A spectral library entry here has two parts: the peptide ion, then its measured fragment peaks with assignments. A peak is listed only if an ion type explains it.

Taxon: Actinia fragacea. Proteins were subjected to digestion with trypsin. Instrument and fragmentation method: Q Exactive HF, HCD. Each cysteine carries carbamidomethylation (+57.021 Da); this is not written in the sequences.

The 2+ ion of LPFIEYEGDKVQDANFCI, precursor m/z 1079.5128
101.071=6 <imm. Q>; 120.081=62 <imm. F>; 133.043=22 <imm. C(cam)>
136.076=5 <imm. Y>; 183.149=32 <a(2)>; 186.088=5 <internal AN>
211.144=50 <b(2)>; 217.134=17 <internal PF-28>; 233.165=11 <internal FI-28>
234.124=7 <internal NF-28>; 243.134=7 <internal IE>; 244.093=8 <internal QD>
245.129=45 <internal PF>; 261.159=6 <internal FI>; 262.118=6 <internal NF>
274.122=20 <y(2)-18>; 280.112=6 <internal FC-28>; 292.133=99 <y(2)>
301.114=9 <internal DAN>; 308.106=35 <internal FC>; 315.130=10 <internal QDA>
330.218=8 <a(3)>; 333.156=5 <internal ANF>; 358.212=100 <b(3)>
390.202=7 <internal FIE>; 422.149=11 <internal NFC>; 429.172=6 <internal QDAN>
439.202=20 <y(3)>; 443.301=26 <a(4)>; 448.183=9 <internal DANF>
471.296=27 <b(4)>; 487.255=38 <internal PFIE>; 572.343=10 <a(5)>
600.339=33 <b(5)>; 650.319=17 <internal PFIEY>; 710.362=6 <b(12)^2+>
735.408=9 <a(6)>; 763.403=16 <b(6)>; 767.873=8 <b(13)^2+>
779.359=16 <internal PFIEYE>; 794.879=5 <b(14)-17^2+>; 851.902=9 <b(15)-17^2+>
860.414=10 <b(15)^2+>; 864.445=5 <a(7)>; 867.367=5 <y(7)>
892.445=22 <b(7)>; 933.957=5 <b(16)^2+>; 934.450=11 <b(16)^2+ iso1>
1064.491=23 <b(9)>; 1094.525=7 <y(9)>; 1192.587=12 <b(10)>
1209.556=5 <y(10)>; 1249.549=8 <y(11)-17>; 1266.576=22 <y(11)>
1273.655=6 <b(11)-18>; 1291.657=20 <b(11)>; 1377.608=5 <y(12)-18>
1378.596=7 <y(12)-17>; 1395.616=12 <y(12)>; 1419.714=11 <b(12)>
1534.734=11 <b(13)>; 1558.678=22 <y(13)>; 1605.776=8 <b(14)>
1669.714=7 <y(14)-18>; 1687.726=16 <y(14)>; 1719.817=14 <b(15)>
1800.808=7 <y(15)>; 1866.881=7 <b(16)>; 1947.861=5 <y(16)>
Certainty: 0.99

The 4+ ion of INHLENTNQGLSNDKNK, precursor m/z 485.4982
101.072=28 <imm. Q>; 102.056=24 <imm. E>; 110.072=42 <imm. H>
129.103=96 <y(1)-18>; 130.087=23 <y(1)-17>; 143.118=50 <internal GL-28>
147.113=39 <y(1)>; 171.113=14 <internal GL>; 198.088=10 <internal NT-18>
202.083=7 <internal SN>; 216.098=17 <internal NT>; 226.083=14 <internal EN-18>
240.135=8 <internal GLS-18>; 243.110=8 <internal NQ>; 244.093=7 <internal EN>
244.129=18 <y(2)-17>; 251.151=19 <internal HL>; 252.109=36 <internal NH>
258.145=7 <internal GLS>; 261.157=39 <y(2)>; 317.110=10 <internal SND>
344.667=12 <y(6)-17^2+>; 347.185=10 <b(3)-18>; 348.167=11 <b(3)-17>
353.181=44 <y(6)^2+>; 362.181=8 <internal HLE-18>; 365.194=81 <b(3)>
380.193=13 <internal HLE>; 389.251=25 <y(3)>; 403.198=9 <b(7)-17^2+>
409.722=14 <y(7)^2+>; 429.725=8 <y(8)-17^2+>; 438.234=41 <y(8)^2+>
450.283=10 <a(4)>; 459.727=9 <b(8)-18^2+>; 478.279=26 <b(4)>
493.257=26 <y(9)-18^2+>; 493.750=52 <y(9)-17^2+>; 494.239=25 <internal NHLE>
502.261=10 <y(9)^2+>; 504.279=19 <y(4)>; 550.770=16 <y(10)-17^2+>
559.284=9 <y(10)^2+>; 601.295=17 <y(5)-17>; 607.321=34 <b(5)>
618.322=24 <y(5)>; 688.327=21 <y(6)-17>; 704.336=8 <b(6)-17>
705.353=100 <y(6)>; 721.364=31 <b(6)>; 804.399=11 <b(7)-18>
818.440=14 <y(7)>; 822.413=13 <b(7)>; 875.460=29 <y(8)>
Certainty: 0.99

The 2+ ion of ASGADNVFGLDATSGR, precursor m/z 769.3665
120.081=5 <imm. F>; 141.066=4 <b(2)-18>; 159.077=4 <b(2)>
175.119=5 <y(1)>; 187.072=3 <internal AD>; 198.088=9 <b(3)-18>
214.119=3 <internal NV>; 216.098=11 <b(3)>; 229.119=2 <internal LD>
230.078=5 <internal DN>; 232.141=3 <y(2)>; 244.093=6 <internal GAD>
259.140=5 <a(4)>; 287.135=4 <b(4)>; 300.156=3 <internal LDA>
301.115=2 <internal ADN>; 319.173=5 <y(3)>; 329.146=3 <internal DNV>
331.125=5 <internal SGAD>; 384.153=5 <b(5)-18>; 402.163=4 <b(5)>
420.220=5 <y(4)>; 491.258=19 <y(5)>; 499.179=14 <b(6)-17>
516.206=4 <b(6)>; 587.281=3 <a(7)>; 597.262=3 <b(7)-18>
598.247=7 <b(7)-17>; 606.285=15 <y(6)>; 615.273=10 <b(7)>
719.370=7 <y(7)>; 776.390=52 <y(8)>; 905.452=2 <y(9)-18>
923.458=100 <y(9)>; 1022.527=15 <y(10)>; 1136.568=11 <y(11)>
1251.594=11 <y(12)>
Certainty: 0.99

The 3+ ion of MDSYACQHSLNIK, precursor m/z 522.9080
101.072=12 <imm. Q>; 104.053=100 <imm. M>; 110.072=26 <imm. H>
129.103=43 <y(1)-18>; 130.087=22 <y(1)-17>; 133.043=10 <imm. C(cam)>
136.076=74 <imm. Y>; 147.113=38 <y(1)>; 219.080=20 <a(2)>
244.166=6 <y(4)^2+>; 247.075=25 <b(2)>; 260.197=11 <y(2)>
315.166=4 <internal SLN>; 348.119=15 <internal DSY-18>; 366.129=6 <internal DSY>
374.240=9 <y(3)>; 487.324=5 <y(4)>; 500.256=11 <y(8)^2+>
535.774=19 <y(9)^2+>; 574.357=16 <y(5)>; 617.306=8 <y(10)^2+>
660.822=9 <y(11)^2+>; 711.414=17 <y(6)>; 718.335=6 <y(12)^2+>
822.449=6 <y(7)-17>; 839.476=6 <y(7)>; 999.505=17 <y(8)>
1070.540=15 <y(9)>
Certainty: 0.99